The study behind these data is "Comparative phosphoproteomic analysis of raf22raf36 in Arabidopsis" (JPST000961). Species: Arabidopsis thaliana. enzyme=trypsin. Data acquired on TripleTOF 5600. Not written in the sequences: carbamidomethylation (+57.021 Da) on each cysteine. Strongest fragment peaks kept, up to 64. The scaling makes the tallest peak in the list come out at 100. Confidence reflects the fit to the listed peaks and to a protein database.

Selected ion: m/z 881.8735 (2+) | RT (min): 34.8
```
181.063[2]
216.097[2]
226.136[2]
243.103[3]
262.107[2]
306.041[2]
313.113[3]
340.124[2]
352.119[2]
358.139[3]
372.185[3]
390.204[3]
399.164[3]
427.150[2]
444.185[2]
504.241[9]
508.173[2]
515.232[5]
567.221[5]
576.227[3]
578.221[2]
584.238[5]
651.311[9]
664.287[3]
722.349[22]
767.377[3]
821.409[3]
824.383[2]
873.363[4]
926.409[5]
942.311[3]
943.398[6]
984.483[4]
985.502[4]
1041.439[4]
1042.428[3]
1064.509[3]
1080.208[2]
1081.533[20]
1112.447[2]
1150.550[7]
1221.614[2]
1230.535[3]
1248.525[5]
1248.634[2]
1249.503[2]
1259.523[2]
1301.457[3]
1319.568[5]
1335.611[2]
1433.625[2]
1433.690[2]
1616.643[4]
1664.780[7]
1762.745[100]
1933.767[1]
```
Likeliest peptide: SQNNAS[+79.9663]PYVAFNQDK
Conf.: near certain
Could also be: n/a
Modified residues: phosphorylation on S6; Molecular formula: C72H108N21O29P; Calculated monoisotopic mass: 1761.7359 Da; Bonds covered: 12 of 14; Observed mass: 1761.732 Da
Assigned peaks:
```
181.063[2] ?
216.097[2] b2+
226.136[2] ?
243.103[3] ?
262.107[2] ?
306.041[2] ?
313.113[3] b3-NH3+
340.124[2] ?
352.119[2] ?
358.139[3] internal-NQD
372.185[3] y3-H2O+
390.204[3] y3+
399.164[3] ?
427.150[2] ?
444.185[2] b4+
504.241[9] y4+
508.173[2] ?
515.232[5] ?
567.221[5] ?
576.227[3] ?
578.221[2] ?
584.238[5] b6-H3PO4+
651.311[9] y5+
664.287[3] ?
722.349[22] y6+
767.377[3] ?
821.409[3] y7+
824.383[2] ?
873.363[4] p-NH3++
926.409[5] ?
942.311[3] ?
943.398[6] ?
984.483[4] y8+
985.502[4] ?
1041.439[4] ?
1042.428[3] ?
1064.509[3] y9-NH3+
1080.208[2] ?
1081.533[20] y9+
1112.447[2] b10+
1150.550[7] y10-H3PO4+
1221.614[2] ?
1230.535[3] y10-H2O+
1248.525[5] y10+
1248.634[2] ?
1249.503[2] ?
1259.523[2] b11+
1301.457[3] ?
1319.568[5] y11+
1335.611[2] ?
1433.625[2] y12+
1433.690[2] ?
1616.643[4] b14+
1664.780[7] ?
1762.745[100] p+
1933.767[1] ?
```